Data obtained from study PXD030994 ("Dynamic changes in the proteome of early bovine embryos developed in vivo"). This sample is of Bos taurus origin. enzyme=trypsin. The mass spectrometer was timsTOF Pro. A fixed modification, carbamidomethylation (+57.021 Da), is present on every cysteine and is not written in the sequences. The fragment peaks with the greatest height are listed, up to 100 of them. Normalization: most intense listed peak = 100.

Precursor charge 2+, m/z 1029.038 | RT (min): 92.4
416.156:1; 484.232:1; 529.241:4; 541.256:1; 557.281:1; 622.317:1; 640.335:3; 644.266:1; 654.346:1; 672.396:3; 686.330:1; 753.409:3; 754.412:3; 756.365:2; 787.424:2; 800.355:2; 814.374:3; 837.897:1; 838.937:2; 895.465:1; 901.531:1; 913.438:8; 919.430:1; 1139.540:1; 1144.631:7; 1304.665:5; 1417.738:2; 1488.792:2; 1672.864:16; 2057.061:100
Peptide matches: {"LGVDPSALCPFLDGNILQK": "90%"}
PTMs: only the fixed ones | Elemental formula: C92H149N23O28S | Matched intensity: 86% | Cleavages seen: 7 of 18 | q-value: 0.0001
Marked peaks:
int(PSALC)	529.24
b7-H2O	622.32
b7	640.34
y6	672.40
b8	753.41
y7	787.42
b9	913.44
b11-H2O	1139.54
y10	1144.63
y11	1304.67
y12	1417.74
y13	1488.79
y15	1672.86
precursor	2057.06